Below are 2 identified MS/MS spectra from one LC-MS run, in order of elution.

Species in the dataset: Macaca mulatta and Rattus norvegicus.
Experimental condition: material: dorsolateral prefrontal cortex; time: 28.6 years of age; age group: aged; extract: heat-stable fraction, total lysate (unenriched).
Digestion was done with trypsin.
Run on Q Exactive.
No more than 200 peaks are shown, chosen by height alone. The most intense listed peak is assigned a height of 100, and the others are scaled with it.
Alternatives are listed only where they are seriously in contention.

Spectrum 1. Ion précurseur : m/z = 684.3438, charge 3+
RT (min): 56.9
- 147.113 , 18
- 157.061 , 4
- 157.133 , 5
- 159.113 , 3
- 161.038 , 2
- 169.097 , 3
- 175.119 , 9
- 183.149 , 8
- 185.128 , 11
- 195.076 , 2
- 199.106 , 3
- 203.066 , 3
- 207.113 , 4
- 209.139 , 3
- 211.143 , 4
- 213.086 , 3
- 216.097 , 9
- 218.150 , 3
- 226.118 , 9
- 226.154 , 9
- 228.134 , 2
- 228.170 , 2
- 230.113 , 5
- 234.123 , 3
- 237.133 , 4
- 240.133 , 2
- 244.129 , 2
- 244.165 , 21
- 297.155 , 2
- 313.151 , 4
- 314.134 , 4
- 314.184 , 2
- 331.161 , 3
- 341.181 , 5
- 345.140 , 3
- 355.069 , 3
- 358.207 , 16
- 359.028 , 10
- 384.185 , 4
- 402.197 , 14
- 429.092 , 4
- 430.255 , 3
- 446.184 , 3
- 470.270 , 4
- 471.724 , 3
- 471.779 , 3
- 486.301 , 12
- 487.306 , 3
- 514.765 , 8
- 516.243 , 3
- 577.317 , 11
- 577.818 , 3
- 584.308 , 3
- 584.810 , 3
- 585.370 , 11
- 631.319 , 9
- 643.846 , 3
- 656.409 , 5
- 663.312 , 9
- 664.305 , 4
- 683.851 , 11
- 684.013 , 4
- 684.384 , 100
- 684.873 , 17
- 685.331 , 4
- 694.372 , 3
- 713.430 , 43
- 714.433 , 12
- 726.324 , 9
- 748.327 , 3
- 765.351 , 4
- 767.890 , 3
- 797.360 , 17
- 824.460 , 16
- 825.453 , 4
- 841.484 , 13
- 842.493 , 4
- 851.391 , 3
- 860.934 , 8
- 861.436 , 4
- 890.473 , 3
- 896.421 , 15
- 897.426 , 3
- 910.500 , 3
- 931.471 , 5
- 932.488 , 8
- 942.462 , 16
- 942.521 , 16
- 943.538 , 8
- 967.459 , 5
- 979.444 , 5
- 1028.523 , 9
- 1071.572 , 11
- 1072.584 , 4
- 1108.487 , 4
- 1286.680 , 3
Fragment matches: 147.113 = y1+ +K, 244.165 = y2+ +P, 358.207 = y3+ +N, 486.301 = y4+ +K, 585.370 = y5+ +V, 656.409 = y6+ +A, 713.430 = y7+ +G, 841.484 = y8+ +Q, 942.521 = y9+ +T, 471.779 = y9++, 1071.572 = y10+ +E, 1286.680 = y12+ +SQ, 643.846 = y12++, 694.372 = y13++ +T, 767.890 = y14++ +F, 203.066 = b2+ +SD, 331.161 = b3+ +K, 402.197 = b4+ +A, 516.243 = b5+ +N, 663.312 = b6+ +F, 851.391 = b8+ +TS, 979.444 = b9+ +Q, 1108.487 = b10+ +E, 226.154 = y2-H2O+, 341.181 = y3-NH3+, 824.460 = y8-NH3+, 313.151 = b3-H2O+, 314.134 = b3-NH3+, 384.185 = b4-H2O+, 684.013 = p+++, 216.097 = internal SQ, 228.134 = internal GAV, 228.170 = internal VK, 230.113 = internal TQ, 244.129 = internal DK, 314.184 = internal KAN, 345.140 = internal SQE, 446.184 = internal TSQE, 487.306 = y4+ isotope, 714.433 = y7+ isotope, 842.493 = y8+ isotope, 1072.584 = y10+ isotope
Plausible peptides:
1. SDKANFTSQETQGAVKNPK with an M+1 precursor	secure

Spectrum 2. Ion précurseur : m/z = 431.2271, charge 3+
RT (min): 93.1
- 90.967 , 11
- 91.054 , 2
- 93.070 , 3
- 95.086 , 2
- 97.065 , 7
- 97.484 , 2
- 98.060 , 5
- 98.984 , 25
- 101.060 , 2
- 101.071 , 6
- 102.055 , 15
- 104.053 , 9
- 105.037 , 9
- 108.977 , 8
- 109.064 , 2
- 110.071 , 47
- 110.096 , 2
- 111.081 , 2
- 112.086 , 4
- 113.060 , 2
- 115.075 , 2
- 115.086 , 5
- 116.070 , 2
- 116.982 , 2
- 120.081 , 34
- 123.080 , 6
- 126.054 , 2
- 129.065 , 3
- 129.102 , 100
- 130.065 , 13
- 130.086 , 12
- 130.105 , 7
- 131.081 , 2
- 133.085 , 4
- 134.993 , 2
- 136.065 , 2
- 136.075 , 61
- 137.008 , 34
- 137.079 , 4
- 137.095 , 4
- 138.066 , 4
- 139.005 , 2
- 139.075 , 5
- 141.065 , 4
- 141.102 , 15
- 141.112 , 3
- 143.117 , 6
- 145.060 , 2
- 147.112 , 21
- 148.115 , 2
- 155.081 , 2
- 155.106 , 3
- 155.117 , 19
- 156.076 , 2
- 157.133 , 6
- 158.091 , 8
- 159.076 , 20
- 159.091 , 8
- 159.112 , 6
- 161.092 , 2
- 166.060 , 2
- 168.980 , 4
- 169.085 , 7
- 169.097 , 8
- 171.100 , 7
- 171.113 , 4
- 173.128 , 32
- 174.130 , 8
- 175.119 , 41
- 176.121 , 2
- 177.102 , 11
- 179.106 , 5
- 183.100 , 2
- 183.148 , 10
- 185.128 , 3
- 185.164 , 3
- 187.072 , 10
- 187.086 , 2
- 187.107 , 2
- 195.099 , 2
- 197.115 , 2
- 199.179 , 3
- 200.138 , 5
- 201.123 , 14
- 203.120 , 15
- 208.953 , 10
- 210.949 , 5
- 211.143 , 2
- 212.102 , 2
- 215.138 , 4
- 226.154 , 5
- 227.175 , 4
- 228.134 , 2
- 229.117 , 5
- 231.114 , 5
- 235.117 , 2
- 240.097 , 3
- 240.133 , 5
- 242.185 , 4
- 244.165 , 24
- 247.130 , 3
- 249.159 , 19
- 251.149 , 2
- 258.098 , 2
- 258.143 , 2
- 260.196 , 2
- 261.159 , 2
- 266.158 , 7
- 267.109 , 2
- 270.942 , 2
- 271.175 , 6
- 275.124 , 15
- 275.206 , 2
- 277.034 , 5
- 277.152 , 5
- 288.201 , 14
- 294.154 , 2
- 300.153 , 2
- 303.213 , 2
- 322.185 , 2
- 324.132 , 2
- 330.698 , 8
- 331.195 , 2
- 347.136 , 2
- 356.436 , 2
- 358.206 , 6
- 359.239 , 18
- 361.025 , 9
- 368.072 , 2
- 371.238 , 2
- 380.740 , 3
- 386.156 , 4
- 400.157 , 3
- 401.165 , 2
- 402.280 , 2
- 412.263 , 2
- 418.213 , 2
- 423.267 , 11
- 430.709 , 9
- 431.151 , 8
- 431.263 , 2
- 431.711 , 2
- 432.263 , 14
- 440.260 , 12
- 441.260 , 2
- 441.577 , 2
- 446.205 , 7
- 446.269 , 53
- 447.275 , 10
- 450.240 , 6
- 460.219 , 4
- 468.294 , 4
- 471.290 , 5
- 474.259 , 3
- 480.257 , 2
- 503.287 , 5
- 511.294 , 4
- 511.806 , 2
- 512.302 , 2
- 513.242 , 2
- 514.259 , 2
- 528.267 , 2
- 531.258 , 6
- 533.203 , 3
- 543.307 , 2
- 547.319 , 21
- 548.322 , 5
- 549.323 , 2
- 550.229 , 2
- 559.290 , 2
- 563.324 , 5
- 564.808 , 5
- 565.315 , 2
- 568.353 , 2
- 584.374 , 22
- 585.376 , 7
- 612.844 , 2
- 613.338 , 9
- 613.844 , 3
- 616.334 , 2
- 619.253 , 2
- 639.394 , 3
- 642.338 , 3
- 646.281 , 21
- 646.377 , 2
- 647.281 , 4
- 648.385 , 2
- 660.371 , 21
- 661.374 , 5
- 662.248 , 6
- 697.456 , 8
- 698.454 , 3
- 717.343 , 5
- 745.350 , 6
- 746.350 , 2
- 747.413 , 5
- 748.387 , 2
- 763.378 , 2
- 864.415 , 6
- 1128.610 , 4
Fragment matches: 175.119 = y1+ +R, 288.201 = y2+ +L, 359.239 = y3+ +A, 446.269 = y4+ +S, 547.319 = y5+ +T, 646.377 = y6+ +V, 864.415 = y8+ +CD, 187.072 = b2+ +DA, 300.153 = b3+ +L, 531.258 = b5+ +KC, 646.281 = b6+ +D, 745.350 = b7+ +V, 158.091 = y1-NH3+, 271.175 = y2-NH3+, 513.242 = b5-H2O+, 159.076 = a2+, 112.086 = imm. R-NH3, 176.121 = y1+ isotope, 447.275 = y4+ isotope, 548.322 = y5+ isotope, 549.323 = y5+ 2nd isotope, 647.281 = b6+ isotope, 746.350 = b7+ isotope
Plausible peptides:
1. DALKCDVTSALR	secure